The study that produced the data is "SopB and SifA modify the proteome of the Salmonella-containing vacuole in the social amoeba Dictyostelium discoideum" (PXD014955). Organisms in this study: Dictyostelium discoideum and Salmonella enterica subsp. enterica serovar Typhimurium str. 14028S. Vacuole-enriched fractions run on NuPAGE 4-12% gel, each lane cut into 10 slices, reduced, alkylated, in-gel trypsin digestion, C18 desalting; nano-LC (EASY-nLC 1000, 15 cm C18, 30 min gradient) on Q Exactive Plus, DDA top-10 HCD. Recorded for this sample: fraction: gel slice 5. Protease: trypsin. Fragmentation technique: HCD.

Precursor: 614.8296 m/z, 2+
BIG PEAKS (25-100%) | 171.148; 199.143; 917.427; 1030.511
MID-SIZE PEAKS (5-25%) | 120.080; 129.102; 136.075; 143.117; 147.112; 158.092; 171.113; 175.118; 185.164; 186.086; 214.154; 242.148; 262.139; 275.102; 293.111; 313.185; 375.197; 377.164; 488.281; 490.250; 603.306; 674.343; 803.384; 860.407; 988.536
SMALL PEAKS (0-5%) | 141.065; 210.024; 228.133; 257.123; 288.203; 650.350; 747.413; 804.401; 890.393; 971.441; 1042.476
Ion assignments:
m/z 175.118: y1
m/z 375.197: y3
m/z 488.281: y4
m/z 603.306: y5
m/z 674.343: y6
m/z 803.384: y7
m/z 860.407: y8
m/z 917.427: y9
m/z 1030.511: y10
m/z 199.143: b2
m/z 158.092: y1-NH3
m/z 171.148: a2
m/z 143.117: internal-IG-CO
m/z 171.113: internal-IG
m/z 228.133: internal-IGG
Shortlist:
1. VVIGGEADIAER 99%
Modified residues: none
Monoisotopic mass: 1227.6459 Da
Mass error: -1.0 ppm
Share of listed intensity explained: 72%
Backbone bonds with an ion: 9 of 11
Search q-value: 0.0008
Protein: Aldehyde dehydrogenase family 3 comG (comG, Q54DG1)
Position in protein: 311-322
Taxon: Dictyostelium discoideum
Precursor neutral mass: 1227.645 Da
Order not fixed by the main ion series: A10-E11